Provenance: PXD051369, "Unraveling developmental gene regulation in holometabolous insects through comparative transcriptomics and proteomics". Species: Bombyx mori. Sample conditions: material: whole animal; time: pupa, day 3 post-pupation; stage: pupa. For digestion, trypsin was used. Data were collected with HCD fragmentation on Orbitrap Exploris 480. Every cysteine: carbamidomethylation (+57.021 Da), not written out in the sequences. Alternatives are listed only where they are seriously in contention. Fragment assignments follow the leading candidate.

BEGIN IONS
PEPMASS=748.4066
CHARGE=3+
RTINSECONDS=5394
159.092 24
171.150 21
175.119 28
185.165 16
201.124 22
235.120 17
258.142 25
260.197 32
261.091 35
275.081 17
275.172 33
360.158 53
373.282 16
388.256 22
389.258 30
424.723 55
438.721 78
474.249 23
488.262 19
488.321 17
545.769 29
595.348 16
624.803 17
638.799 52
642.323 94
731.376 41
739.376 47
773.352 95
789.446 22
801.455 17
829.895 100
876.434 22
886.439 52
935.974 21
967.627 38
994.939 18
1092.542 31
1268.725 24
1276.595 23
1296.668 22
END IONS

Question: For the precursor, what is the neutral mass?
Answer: By the relation M = (m/z − 1.00728) × 3, M is 2242.198 Da.

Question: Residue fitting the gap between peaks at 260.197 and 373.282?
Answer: It works out to 113.085, which fits leucine or isoleucine (L/I) (residue mass 113.084).

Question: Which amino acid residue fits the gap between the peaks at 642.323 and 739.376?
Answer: The distance between the peaks is 97.053, which fits the residue mass of proline (P), 97.053.

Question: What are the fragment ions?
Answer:
260.197 → y2 +LK
373.282 → y3 +I
967.627 → y9
1268.725 → y12 +DGE
801.455 → y15^2 +PHV
642.323 → b6
739.376 → b7 +P
876.434 → b8 +H
438.721 → b8^2
545.769 → b10^2 +VD
1276.595 → b12 +GE
638.799 → b12^2
773.352 → b15^2 +PGD
829.895 → b16^2 +L
886.439 → b17^2 +I
935.974 → b18^2 +V
235.120 → internal-PH
595.348 → internal-PGDLIV

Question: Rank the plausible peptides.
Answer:
1. LRGEGEPHVDGEPGDLIVILK (confident, 99%)

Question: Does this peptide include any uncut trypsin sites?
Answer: Missed cleavages: 1; C-terminal to R2.

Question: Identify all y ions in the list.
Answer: y2, y3, y9, y12 and y15.

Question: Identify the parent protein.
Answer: DnaJ-3 (100302617, C7AQZ1), residues 222 to 242.